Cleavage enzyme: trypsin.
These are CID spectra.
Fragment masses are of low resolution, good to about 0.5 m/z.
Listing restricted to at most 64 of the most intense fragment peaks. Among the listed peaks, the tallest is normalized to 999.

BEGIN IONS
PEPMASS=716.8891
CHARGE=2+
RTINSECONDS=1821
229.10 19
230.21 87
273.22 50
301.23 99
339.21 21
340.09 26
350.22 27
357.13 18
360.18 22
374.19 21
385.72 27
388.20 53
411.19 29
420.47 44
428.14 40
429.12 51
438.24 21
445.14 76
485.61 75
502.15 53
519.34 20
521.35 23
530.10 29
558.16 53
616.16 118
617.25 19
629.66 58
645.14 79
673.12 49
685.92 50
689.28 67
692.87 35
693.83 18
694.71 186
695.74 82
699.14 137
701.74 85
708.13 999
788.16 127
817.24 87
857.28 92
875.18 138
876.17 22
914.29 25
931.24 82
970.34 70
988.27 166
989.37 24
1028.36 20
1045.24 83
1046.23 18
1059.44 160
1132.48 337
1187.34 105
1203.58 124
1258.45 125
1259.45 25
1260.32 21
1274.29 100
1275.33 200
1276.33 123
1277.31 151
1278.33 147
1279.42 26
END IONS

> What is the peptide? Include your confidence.
(tmt)-ASNNTASIAQAR 99%

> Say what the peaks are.
708.13 -> p-H2O++; 1132.48 -> y11; 988.27 -> b8; 1059.44 -> b9; 875.18 -> b7; 699.14 -> b5-H2O or y7-NH3; 788.16 -> b6; 1258.45 -> b11; 616.16 -> b4; 1187.34 -> b10; 857.28 -> b7-H2O; 817.24 -> y8; 1045.24 -> y10; 931.24 -> y9; 645.14 -> y6; 445.14 -> y4; 970.34 -> b8-H2O; 689.28 -> a5; 502.15 -> b3; 558.16 -> y5; 914.29 -> y9-NH3; 1259.45 -> b11 M+1; 989.37 -> b8 M+1; 876.17 -> b7 M+1; 1028.36 -> y10-NH3; 617.25 -> b4 M+1; 1046.23 -> y10 M+1

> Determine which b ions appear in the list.
b3, b4, b6, b7, b8, b9, b10 and b11.